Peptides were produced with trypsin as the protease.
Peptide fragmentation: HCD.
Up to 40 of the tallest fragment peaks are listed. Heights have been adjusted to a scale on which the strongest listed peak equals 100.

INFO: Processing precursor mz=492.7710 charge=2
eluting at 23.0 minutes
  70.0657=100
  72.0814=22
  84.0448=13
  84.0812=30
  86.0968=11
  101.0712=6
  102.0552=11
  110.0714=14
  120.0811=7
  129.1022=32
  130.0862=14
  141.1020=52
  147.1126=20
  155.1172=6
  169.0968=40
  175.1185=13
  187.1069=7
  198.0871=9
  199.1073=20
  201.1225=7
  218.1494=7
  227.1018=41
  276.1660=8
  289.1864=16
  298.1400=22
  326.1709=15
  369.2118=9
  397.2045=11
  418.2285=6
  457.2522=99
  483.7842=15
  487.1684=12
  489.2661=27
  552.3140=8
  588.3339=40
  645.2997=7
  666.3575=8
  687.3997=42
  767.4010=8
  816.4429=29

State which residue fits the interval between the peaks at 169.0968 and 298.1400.
The step is 129.0432; glutamine (Q) with deamidation has residue mass 129.0426 and matches it.

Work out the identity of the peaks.
147.1126: y1; 218.1494: y2; 289.1864: y3; 418.2285: y4; 489.2661: y5; 588.3339: y6; 687.3997: y7; 816.4429: y8; 457.2522: y9^2+; 169.0968: b2; 298.1400: b3; 397.2045: b4; 129.1022: y1-H2O; 130.0862: y1-NH3; 201.1225: y2-NH3; 141.1020: a2; 369.2118: a4; 199.1073: int. PQ[+0.9840]-CO; 227.1018: int. PQ[+0.9840]; 326.1709: int. PQ[+0.9840]V; 70.0657: imm. P; 72.0814: imm. V; 84.0448: imm. E-H2O; 84.0812: imm. K-NH3; 102.0552: imm. E

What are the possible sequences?
APQ[+0.9840]VVAEAAK
Chance of being right: 0.99
Alternative assignments: -

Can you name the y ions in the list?
y1, y2, y3, y4, y5, y6, y7, y8 and y9.

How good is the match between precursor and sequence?
The error is -1.3 ppm relative to the theoretical m/z of 492.7717.

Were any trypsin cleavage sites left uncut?
Zero missed sites.

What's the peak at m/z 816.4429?
Identity of m/z 816.4429: y8 - the last 8 residues (QVVAEAAK), charge 1+.